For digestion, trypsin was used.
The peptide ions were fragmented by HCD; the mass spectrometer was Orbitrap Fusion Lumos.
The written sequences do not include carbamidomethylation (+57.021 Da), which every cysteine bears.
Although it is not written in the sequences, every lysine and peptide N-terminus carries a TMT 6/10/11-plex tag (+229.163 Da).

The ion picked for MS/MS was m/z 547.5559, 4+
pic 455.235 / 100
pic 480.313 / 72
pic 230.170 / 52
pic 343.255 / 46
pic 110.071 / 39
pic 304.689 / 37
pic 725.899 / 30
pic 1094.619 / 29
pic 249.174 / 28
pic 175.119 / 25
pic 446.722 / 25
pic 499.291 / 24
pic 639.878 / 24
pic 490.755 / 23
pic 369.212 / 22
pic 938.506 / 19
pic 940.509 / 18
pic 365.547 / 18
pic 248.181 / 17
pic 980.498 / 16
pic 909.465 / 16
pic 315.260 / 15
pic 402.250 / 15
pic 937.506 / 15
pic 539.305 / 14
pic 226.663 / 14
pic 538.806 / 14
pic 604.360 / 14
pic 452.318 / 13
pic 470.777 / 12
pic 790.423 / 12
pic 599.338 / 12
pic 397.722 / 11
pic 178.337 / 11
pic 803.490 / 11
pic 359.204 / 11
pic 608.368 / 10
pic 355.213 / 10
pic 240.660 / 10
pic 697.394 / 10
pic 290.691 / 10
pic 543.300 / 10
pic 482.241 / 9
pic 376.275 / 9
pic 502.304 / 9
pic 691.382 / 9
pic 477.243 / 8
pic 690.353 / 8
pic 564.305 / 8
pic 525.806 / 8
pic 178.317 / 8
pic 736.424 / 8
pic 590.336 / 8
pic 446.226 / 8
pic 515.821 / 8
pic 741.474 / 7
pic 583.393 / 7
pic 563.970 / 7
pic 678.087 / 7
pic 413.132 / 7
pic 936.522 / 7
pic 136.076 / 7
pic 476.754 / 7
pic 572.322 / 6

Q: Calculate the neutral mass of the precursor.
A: First m/z − 1.00728, then × 4: 2186.194 Da.

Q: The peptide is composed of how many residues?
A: The peptide is 16 residues long.

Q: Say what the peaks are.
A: 175.119 y1; 359.204 y3; 803.490 y5; 402.250 y5^2; 470.777 y6^2; 499.291 y7^2; 1094.619 y8; 365.547 y8^3; 604.360 y9^2; 639.878 y10^2; 697.394 y11^2; 725.899 y12^2; 790.423 y13^2; 343.255 b1; 480.313 b2; 240.660 b2^2; 608.368 b3; 304.689 b3^2; 369.212 b4^2; 397.722 b5^2; 909.465 b6; 455.235 b6^2; 980.498 b7; 490.755 b7^2; 538.806 y8-H2O^2; 539.305 y8-NH3^2; 446.226 b6-H2O^2; 446.722 b6-NH3^2; 482.241 b7-NH3^2; 315.260 a1; 452.318 a2; 543.300 precursor-NH3^4; 110.071 H immonium; 230.170 tag ion

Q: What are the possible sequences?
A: IHQEGDALPGHSKPSR (confident)

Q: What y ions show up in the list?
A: y1, y3, y5, y6, y7, y8, y9, y10, y11, y12 and y13.

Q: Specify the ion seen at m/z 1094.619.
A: At m/z 1094.619 the ion is y8, which denotes the last 8 residues (PGHSKPSR), charge 1+.